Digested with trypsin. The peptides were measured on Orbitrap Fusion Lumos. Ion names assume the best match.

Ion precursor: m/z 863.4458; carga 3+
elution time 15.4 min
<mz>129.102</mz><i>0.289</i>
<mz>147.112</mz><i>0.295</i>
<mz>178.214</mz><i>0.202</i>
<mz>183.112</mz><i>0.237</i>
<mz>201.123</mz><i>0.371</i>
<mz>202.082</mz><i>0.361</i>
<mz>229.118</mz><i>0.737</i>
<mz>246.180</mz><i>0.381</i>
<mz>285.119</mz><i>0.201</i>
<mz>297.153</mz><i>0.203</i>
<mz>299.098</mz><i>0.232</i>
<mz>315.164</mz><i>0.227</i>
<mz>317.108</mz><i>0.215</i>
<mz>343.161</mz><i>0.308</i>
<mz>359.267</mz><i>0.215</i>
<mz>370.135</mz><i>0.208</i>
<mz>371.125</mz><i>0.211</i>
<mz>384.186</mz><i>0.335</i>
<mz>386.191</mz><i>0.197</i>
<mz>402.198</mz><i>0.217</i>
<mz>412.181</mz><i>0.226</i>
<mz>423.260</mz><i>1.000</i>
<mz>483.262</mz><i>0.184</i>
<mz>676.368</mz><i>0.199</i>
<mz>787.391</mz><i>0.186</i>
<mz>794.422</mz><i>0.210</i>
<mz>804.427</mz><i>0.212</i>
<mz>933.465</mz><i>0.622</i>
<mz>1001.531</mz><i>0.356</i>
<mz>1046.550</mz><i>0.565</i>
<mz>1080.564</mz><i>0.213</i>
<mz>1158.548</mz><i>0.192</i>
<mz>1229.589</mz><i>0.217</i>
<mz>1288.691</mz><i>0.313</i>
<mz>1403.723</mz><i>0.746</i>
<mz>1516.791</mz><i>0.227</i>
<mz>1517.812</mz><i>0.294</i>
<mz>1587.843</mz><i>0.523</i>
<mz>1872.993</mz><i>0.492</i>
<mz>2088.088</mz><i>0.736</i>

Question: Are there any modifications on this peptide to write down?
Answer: None to report.

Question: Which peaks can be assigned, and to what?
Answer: 147.112 y1 +K | 246.180 y2 +V | 359.267 y3 +L | 676.368 y6 +AMD | 804.427 y7 +Q | 933.465 y8 +E | 1046.550 y9 +I | 1288.691 y11 +NK | 1403.723 y12 +D | 1516.791 y13 +I | 1587.843 y14 +A | 794.422 y14^2+ | 1872.993 y17 +SVV | 2088.088 y20 +SGA | 229.118 b2 +LD | 343.161 b3 +N | 129.102 y1-H2O | 787.391 y7-NH3 | 1229.589 y24-NH3^2+ | 412.181 b4-H2O | 201.123 a2 | 315.164 a3 | 202.082 internal NS | 299.098 internal DNS-H2O | 317.108 internal DNS

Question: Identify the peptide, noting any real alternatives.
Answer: LDNSASGASVVAIDNKIEQAMDLVK
Probability: 0.99
Other possibilities: -

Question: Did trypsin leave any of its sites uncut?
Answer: Missed after K16; count 1.

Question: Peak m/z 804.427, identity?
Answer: m/z 804.427 is y7: the last 7 residues (QAMDLVK), charge 1+.

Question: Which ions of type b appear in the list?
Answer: b2 and b3.